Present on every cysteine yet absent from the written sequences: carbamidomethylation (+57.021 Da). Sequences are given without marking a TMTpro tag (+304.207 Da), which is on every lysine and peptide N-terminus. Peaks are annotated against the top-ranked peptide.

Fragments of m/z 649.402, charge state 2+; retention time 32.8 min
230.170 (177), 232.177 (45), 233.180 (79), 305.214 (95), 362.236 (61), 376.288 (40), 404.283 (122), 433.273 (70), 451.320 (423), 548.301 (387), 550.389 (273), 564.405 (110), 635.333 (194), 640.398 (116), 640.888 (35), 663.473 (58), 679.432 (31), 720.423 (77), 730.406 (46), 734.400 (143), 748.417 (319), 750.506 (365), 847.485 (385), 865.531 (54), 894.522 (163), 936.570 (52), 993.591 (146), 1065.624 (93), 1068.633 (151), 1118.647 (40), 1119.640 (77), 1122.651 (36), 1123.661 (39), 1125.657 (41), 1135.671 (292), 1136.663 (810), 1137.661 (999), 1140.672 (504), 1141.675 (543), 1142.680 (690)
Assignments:
mz,ion
451.320,y1 +K
550.389,y2 +V
663.473,y3 +I
750.506,y4 +S
865.531,y5 +D
936.570,y6 +A
362.236,b1 +G
433.273,b2 +A
548.301,b3 +D
635.333,b4 +S
748.417,b5 +I
847.485,b6 +V
730.406,b5-H2O
720.423,a5
640.398,parent-H2O 2+
640.888,parent-NH3 2+
305.214,tag ion
What it could be:
1. GADSIVK 99%
Molecular formula: C45[13C]14H102N10[15N]4O17 | Intensity explained: 36% | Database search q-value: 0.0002 | Organism: Mus musculus | Order not fixed by the main ion series: none

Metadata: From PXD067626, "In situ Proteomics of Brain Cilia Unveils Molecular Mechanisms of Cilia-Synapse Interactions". Taxon: Mus musculus. Sample conditions: extract: streptavidin-enriched biotinylated proteins; fraction: fraction 5. Protease used: trypsin. The experiment used HCD for fragmentation.